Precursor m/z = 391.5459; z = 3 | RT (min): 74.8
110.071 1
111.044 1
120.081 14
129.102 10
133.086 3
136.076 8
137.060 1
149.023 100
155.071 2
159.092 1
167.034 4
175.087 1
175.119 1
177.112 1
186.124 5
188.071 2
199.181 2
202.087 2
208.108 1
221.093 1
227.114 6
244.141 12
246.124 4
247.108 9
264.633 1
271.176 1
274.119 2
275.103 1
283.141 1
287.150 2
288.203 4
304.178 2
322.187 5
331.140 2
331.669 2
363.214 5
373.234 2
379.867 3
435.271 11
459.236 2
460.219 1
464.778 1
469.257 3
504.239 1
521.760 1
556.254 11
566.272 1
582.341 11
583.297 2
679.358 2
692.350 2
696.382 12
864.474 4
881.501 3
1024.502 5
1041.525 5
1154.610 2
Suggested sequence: QYGKNFFRI
How sure: confident, 99%
Other candidates: -
Intensity explained: 29%; Bonds covered: 6 of 8; Protein match: Arginine-glutamic acid dipeptide repeats protein (RERE, Q9P2R6); Taxon: Homo sapiens; Measured neutral mass: 1171.616 Da; Residues whose order the peaks leave open: Q1-Y2, G3-K4
Fragment annotation:
* 120.081 = immonium F
* 136.076 = immonium Y
* 271.176 = y2-NH3
* 274.119 = b2-H2O
* 275.103 = b2-NH3
* 288.203 = y2
* 331.140 = b3-H2O
* 435.271 = y3
* 459.236 = b4-H2O
* 460.219 = b4-NH3
* 582.341 = y4
* 679.358 = y5-NH3
* 696.382 = y5
* 864.474 = y7-NH3
* 881.501 = y7
* 1024.502 = b8-NH3
* 1041.525 = b8

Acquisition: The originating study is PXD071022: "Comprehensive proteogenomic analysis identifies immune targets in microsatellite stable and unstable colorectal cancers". Source species: Homo sapiens. Recorded for this sample: material: primary tumor tissue (colon); clinical group: colorectal adenocarcinoma; extract: HLA class I peptides (W6/32 immunoprecipitation). A protease was not used on the sample before the peptides were measured. Mass spectrometer used: Orbitrap Ascend.